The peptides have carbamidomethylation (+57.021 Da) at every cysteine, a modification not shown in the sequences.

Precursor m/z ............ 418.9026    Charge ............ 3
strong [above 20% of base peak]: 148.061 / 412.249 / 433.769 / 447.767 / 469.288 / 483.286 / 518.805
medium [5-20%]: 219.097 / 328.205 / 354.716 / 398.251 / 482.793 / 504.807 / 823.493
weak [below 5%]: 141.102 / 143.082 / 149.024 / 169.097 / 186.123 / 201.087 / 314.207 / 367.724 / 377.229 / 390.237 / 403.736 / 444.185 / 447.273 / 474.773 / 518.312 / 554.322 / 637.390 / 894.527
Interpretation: RRAVATPAAAAAE [firm, 99%]
Mass error: +1.5 ppm | Share of listed intensity explained: 78% | Bonds covered: 6 of 12 | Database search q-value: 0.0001 | Observed mass: 1253.686 Da
Assigned peaks:
148.06 → y(1)
219.10 → y(2)
328.21 → b(6)++
823.49 → b(8)
412.25 → b(8)++
894.53 → b(9)
447.77 → b(9)++
483.29 → b(10)++
518.81 → b(11)++
554.32 → b(12)++
201.09 → y(2)-H2O
637.39 → b(6)-H2O
367.72 → b(7)-H2O++
403.74 → b(8)-NH3++
474.77 → b(10)-NH3++
141.10 → internal PA-CO
143.08 → internal AA
169.10 → internal PA
398.25 → internal RAVA

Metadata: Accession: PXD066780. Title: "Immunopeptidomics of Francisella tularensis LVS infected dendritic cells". The peptides went into the measurement without being digested by a protease. The spectra were recorded on Q Exactive.